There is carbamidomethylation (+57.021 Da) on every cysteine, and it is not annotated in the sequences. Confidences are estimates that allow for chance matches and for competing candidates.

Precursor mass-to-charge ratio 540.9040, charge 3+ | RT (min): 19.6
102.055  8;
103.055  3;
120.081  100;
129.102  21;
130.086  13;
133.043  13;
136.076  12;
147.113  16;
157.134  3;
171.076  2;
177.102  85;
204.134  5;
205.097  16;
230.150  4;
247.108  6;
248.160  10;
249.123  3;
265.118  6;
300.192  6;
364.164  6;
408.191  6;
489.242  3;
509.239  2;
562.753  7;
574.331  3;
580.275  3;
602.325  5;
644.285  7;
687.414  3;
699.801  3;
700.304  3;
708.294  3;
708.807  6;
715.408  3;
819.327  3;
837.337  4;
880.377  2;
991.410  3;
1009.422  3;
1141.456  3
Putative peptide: GFEYSERGDATCTK [99%]
Calculated monoisotopic mass: 1619.6886 Da
Mass error: +1.0 ppm
Intensity explained: 81%
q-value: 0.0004
Protein's organism: Equus caballus
Measured neutral mass: 1619.690 Da
Order not shown by the fragments: G1-F2, S5-D9
Assigned peaks: {"immonium E": 102.06, "immonium F": 120.08, "y1-H2O": 129.10, "y1-NH3": 130.09, "immonium C(cam)": 133.04, "immonium Y": 136.08, "y1": 147.11, "a2": 177.10, "b2": 205.10, "y2-H2O": 230.15, "y2": 248.16, "y3": 408.19, "y4": 509.24, "y10++": 562.75, "y5": 580.28, "y11++": 644.29, "y12-H2O++": 699.80, "y12-H2O++ isotope": 700.30, "y12++": 708.81}

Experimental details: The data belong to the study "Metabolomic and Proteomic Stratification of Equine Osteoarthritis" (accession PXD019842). Biological source: Equus caballus. Cleaved with trypsin. Spectrometer: Q Exactive.